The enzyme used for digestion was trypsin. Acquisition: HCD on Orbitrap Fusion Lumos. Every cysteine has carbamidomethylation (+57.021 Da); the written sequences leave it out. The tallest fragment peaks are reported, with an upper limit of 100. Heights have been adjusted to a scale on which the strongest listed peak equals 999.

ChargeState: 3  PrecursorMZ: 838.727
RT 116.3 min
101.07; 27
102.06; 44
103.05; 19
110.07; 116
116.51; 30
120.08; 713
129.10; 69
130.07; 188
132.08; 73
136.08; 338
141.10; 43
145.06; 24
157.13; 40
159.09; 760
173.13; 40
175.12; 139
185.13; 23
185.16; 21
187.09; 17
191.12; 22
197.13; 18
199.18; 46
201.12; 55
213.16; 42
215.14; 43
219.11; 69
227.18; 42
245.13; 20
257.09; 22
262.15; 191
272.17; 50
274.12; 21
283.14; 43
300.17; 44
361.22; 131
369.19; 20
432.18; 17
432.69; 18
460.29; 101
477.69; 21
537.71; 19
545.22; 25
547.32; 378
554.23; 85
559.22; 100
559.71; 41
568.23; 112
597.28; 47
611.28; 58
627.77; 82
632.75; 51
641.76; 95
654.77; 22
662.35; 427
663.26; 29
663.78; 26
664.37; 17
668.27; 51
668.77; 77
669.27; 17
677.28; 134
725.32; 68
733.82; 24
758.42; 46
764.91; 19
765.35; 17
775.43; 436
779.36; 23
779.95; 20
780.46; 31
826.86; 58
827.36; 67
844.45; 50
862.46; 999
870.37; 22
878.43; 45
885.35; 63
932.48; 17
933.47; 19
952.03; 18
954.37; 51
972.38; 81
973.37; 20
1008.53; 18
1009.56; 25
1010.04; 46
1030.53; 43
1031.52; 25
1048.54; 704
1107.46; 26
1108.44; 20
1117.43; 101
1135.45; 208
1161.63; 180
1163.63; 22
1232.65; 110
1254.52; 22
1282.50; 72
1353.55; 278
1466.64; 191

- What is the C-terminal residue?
  R, arginine.

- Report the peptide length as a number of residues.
  22 residues long.

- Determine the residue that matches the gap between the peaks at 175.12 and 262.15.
  The residue matching the gap of 87.03 is serine (S), residue mass 87.03.

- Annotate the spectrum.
  y8 at 862.46, Imm-W at 159.09, Imm-F at 120.08, y9 at 1048.54, y7 at 775.43, y6 at 662.35, y5 at 547.32, Imm-Y at 136.08, b12 at 1353.55, b10 at 1135.45, y2 at 262.15, b13 at 1466.64, y10 at 1161.63, y1 at 175.12, b12++ at 677.28, y3 at 361.22, Imm-H at 110.07, b10++ at 568.23, y11 at 1232.65, b10-H2O at 1117.43, y4 at 460.29, b10-H2O++ at 559.22, b11++ at 641.76, b9 at 972.38, b12-NH3++ at 668.77, b11 at 1282.50, internal FA at 219.11, b7 at 725.32, b14++ isotope at 827.36, b8 at 885.35, b6 at 611.28, b14++ at 826.86, internal SL at 201.12, b12-H2O++ at 668.27, b9-H2O at 954.37, b11-H2O++ at 632.75, internal LW-CO at 272.17, y8-H2O at 844.45, Imm-E at 102.06, internal LW at 300.17, y9-H2O at 1030.53, b10-NH3++ at 559.71, internal SL-CO at 173.13, internal AL-CO at 157.13, y9-NH3 at 1031.52, b13++ at 733.82, b2 at 145.06, internal AL at 185.13, b15++ at 870.37, a11 at 1254.52, internal FA-CO at 191.12, internal WS at 274.12, b9-H2O++ at 477.69, y2-NH3 at 245.13

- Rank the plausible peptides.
  SGESLHNCSYFALWSLDSVVSR
Posterior probability: 99%

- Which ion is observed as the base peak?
  What appears at m/z 862.46 is y8, namely the last 8 residues (SLDSVVSR), charge 1+.

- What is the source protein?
  Protein ELYS (Ahctf1, Q8CJF7), residues 418 to 439.